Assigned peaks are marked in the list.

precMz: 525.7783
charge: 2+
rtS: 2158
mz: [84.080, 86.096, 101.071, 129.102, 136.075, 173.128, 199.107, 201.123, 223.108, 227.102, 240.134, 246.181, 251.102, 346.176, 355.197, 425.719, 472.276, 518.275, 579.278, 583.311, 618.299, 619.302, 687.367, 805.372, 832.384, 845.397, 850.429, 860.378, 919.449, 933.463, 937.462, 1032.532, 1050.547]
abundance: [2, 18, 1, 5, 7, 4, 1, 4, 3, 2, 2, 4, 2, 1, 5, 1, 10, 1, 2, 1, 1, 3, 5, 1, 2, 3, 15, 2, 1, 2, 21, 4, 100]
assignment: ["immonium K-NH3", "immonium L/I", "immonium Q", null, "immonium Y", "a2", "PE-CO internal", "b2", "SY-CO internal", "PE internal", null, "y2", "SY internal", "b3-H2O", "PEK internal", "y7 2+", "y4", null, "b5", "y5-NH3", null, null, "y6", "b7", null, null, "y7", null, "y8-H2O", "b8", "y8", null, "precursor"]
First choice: ISYSQPEKV, probability 99%
Modified residues: none | Elemental formula: C47H75N11O16 | Matched intensity: 90% | Protein: Ankyrin repeat domain-containing protein 17 (ANKRD17, O75179) | Protein positions: 1591-1599

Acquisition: The sample was taken from Homo sapiens. Recorded for this sample: run type: fraction series; strain: SK-N-MC expressing HLA-A*02:01; material: cells; health: Ewing sarcoma; treatment: untreated; extract: HLA class I peptides (bb7.2 immunoprecipitation); fraction: 2. Protease digestion: not performed. These spectra were measured on Orbitrap Fusion.